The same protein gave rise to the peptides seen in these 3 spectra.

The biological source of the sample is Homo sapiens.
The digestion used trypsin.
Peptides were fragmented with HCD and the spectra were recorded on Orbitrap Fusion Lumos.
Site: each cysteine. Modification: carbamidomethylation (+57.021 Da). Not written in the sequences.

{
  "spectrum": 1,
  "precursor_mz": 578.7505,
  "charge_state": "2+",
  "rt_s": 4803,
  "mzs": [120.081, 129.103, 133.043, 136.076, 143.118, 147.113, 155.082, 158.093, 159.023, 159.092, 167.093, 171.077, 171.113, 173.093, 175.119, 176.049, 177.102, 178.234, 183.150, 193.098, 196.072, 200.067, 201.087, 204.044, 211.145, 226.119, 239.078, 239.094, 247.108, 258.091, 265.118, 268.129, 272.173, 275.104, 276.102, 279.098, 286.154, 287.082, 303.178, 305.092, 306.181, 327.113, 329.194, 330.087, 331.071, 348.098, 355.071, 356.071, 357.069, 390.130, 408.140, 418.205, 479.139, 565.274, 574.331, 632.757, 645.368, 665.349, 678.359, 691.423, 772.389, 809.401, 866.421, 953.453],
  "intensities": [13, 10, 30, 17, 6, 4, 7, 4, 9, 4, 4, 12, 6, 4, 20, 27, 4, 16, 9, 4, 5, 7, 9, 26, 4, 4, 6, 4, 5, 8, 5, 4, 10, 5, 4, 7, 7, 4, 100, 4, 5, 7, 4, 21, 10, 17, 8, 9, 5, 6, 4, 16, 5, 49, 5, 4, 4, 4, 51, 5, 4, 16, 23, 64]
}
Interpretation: (+43.01)-CSGMLFDQR - very likely
Annotation:
- y(1), 175.119
- y(2), 303.178
- y(3), 418.205
- y(4), 565.274
- y(5), 678.359
- y(6), 809.401
- y(7), 866.421
- y(8), 953.453
- b(1), 204.044
- b(3), 348.098
- b(4), 479.139
- y(1)-NH3, 158.093
- y(2)-NH3, 286.154
- b(3)-H2O, 330.087
- a(1), 176.049
- internal SGM-H2O, 258.091
- internal SGM, 276.102
- imm. F, 120.081
- imm. C(cam), 133.043

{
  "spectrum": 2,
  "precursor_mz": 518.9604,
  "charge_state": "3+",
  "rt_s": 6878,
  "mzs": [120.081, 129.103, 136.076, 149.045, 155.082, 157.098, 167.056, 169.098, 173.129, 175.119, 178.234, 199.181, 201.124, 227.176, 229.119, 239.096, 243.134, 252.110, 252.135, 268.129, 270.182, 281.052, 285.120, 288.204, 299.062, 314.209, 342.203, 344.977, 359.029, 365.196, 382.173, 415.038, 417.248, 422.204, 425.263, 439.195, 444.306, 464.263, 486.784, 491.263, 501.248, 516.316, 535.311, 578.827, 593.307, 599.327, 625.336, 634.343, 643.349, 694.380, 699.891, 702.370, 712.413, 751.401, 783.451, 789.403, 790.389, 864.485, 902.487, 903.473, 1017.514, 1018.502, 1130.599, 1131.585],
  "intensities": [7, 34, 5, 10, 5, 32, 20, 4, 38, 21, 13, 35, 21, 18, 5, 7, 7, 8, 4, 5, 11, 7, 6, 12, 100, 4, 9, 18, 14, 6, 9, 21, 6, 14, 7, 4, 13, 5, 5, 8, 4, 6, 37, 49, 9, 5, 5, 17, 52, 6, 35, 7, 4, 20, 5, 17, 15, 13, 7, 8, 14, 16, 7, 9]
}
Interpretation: (+43.01)-LLESPATALGDIRR - very likely
Annotation:
- y(1), 175.119
- y(3), 444.306
- y(9) 2+, 486.784
- y(10) 2+, 535.311
- y(11) 2+, 578.827
- y(12) 2+, 643.349
- y(13) 2+, 699.891
- b(1), 157.098
- b(2), 270.182
- y(5)-NH3, 599.327
- y(6)-NH3, 712.413
- y(7)-NH3, 783.451
- y(12)-H2O 2+, 634.343
- a(1), 129.103

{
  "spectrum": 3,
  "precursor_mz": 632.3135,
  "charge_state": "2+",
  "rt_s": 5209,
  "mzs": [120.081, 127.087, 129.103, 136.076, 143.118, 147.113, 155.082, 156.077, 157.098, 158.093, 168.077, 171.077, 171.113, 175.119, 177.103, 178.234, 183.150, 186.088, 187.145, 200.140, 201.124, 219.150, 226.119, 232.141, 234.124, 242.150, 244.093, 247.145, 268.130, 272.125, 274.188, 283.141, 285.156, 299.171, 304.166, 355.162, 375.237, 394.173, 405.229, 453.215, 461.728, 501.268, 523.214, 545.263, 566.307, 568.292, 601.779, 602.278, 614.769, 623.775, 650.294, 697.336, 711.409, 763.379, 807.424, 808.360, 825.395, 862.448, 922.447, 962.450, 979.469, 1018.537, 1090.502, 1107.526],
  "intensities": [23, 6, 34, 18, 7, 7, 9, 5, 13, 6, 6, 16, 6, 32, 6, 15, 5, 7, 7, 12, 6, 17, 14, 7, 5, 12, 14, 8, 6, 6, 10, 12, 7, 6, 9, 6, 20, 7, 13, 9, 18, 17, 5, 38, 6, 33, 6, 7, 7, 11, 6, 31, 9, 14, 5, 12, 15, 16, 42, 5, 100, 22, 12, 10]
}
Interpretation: (+43.01)-IQGPQEYMVR - very likely
Annotation:
- y(1), 175.119
- y(2), 274.188
- y(3), 405.229
- y(4), 568.292
- y(5), 697.336
- y(6), 825.395
- y(7), 922.447
- y(7) 2+, 461.728
- y(8), 979.469
- y(9), 1107.526
- b(1), 157.098
- b(2), 285.156
- y(1)-NH3, 158.093
- y(6)-NH3, 808.360
- y(7)-NH3 2+, 453.215
- y(8)-NH3, 962.450
- y(9)-NH3, 1090.502
- y(9)-H2O 2+, 545.263
- b(2)-NH3, 268.130
- a(1), 129.103
- internal GP-CO, 127.087
- internal GP, 155.082
- internal QG, 186.088
- internal PQ, 226.119
- internal QGP, 283.141
- internal PQE, 355.162
- imm. Y, 136.076

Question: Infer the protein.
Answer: Cartilage intermediate layer protein 2 (CILP2, Q8IUL8).

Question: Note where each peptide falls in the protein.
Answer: IQGPQEYMVR (945-954), CSGMLFDQR (995-1003), LLESPATALGDIRR (1118-1131).

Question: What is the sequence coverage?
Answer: They cover 33 of 1156 residues (3%).